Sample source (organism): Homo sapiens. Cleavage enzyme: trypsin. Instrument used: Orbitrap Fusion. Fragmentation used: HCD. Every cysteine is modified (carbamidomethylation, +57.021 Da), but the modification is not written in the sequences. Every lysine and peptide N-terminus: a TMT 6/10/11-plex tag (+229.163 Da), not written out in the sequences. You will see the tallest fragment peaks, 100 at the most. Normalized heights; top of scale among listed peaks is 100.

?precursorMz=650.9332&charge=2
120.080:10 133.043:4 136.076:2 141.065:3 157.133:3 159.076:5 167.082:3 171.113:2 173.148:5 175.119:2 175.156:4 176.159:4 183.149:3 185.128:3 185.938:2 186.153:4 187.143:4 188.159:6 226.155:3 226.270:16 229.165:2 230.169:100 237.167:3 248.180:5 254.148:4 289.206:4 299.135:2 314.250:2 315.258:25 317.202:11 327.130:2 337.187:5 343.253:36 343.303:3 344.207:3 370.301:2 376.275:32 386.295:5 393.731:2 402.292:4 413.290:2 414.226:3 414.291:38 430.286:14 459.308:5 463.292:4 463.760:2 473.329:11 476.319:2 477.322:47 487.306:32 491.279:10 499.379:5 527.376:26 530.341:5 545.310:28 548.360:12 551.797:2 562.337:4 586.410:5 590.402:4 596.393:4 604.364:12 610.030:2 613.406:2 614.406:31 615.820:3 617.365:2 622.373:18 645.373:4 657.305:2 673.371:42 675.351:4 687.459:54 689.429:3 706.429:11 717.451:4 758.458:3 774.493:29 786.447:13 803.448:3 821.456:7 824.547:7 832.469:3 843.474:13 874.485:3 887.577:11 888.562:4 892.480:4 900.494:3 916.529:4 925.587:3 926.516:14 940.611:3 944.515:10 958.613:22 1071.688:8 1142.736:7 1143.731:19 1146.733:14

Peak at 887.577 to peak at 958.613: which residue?
Gap of 71.036 observed, consistent with residue mass 71.037 for alanine (A).

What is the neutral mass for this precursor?
1299.852 Da, calculated as (m/z − 1.00728) × 2.

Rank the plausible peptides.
{"IALSPITK": "very strong"}

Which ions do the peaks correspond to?
376.275 = y(1); 477.322 = y(2); 590.402 = y(3); 687.459 = y(4); 774.493 = y(5); 887.577 = y(6); 958.613 = y(7); 343.253 = b(1); 414.291 = b(2); 527.376 = b(3); 614.406 = b(4); 824.547 = b(6); 925.587 = b(7); 459.308 = y(2)-H2O; 940.611 = y(7)-H2O; 596.393 = b(4)-H2O; 315.258 = a(1); 386.295 = a(2); 499.379 = a(3); 586.410 = a(4); 230.169 = cleaved tag